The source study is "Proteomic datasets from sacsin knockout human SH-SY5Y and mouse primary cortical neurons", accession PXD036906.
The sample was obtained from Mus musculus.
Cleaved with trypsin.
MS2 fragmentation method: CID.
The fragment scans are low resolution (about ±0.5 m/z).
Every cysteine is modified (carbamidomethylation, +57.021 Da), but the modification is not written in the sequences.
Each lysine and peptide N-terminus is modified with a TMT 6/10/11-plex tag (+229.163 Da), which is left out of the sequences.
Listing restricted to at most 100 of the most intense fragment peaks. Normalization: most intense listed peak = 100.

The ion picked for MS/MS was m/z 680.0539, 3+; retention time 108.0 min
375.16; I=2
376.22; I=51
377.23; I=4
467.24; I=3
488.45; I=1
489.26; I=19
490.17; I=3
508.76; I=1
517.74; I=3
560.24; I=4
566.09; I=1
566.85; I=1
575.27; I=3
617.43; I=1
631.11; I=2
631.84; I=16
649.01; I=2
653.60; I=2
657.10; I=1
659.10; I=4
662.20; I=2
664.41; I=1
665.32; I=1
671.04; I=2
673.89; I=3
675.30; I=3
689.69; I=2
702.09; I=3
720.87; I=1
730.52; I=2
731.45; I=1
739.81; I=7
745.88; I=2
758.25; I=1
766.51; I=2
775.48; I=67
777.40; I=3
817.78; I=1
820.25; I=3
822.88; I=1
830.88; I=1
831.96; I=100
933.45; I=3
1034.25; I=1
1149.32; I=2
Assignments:
m/z 376.22: y1 +K
m/z 489.26: y2 +I
m/z 560.24: y3 +A
m/z 675.30: y4 +D
m/z 820.25: b5
m/z 933.45: b6 +L
m/z 517.74: b7 2+ +T
m/z 631.84: b9 2+ +DI
m/z 739.81: b11 2+ +TD
m/z 775.48: b12 2+ +A
m/z 831.96: b13 2+ +I
m/z 766.51: b12-H2O 2+
m/z 377.23: y1 13C
m/z 490.17: y2 13C
Peptide candidates: {"SFEQVLTDITDAIK": "confident"}
Formula: C86[13C]8H154N18[15N]2O29; Theoretical neutral mass: 2037.1400 Da; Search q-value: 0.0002; Source protein: Serine/threonine-protein kinase DCLK1 (Dclk1, Q9JLM8); Termini: one end was not made by the enzyme; Order not shown by the fragments: S1-V5, D8-I9